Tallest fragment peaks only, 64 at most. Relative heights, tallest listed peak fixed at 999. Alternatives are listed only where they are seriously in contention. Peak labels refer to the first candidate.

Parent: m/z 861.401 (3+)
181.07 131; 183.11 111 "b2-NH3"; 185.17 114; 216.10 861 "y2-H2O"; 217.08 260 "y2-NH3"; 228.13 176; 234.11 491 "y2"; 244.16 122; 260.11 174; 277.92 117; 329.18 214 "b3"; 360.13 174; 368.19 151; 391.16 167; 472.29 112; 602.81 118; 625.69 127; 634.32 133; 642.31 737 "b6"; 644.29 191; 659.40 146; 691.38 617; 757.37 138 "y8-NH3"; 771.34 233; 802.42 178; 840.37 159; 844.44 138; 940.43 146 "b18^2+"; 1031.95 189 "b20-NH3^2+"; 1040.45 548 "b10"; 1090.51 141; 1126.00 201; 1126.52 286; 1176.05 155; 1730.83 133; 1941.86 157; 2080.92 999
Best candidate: KAEPSEPADDKQDEPNGAAEVAVQS
P(correct): 60%
Close rivals: none
Precursor neutral mass: 2581.181 Da

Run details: Biological source: Nematostella vectensis. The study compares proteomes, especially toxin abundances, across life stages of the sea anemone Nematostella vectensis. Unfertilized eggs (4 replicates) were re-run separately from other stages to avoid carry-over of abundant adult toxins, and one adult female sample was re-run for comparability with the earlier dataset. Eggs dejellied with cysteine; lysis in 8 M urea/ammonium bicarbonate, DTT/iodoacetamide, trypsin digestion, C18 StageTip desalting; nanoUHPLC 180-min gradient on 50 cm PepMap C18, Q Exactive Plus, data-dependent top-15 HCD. Digestion protease: trypsin. Where isotope peaks gave a fragment's charge, it was converted to its singly charged m/z.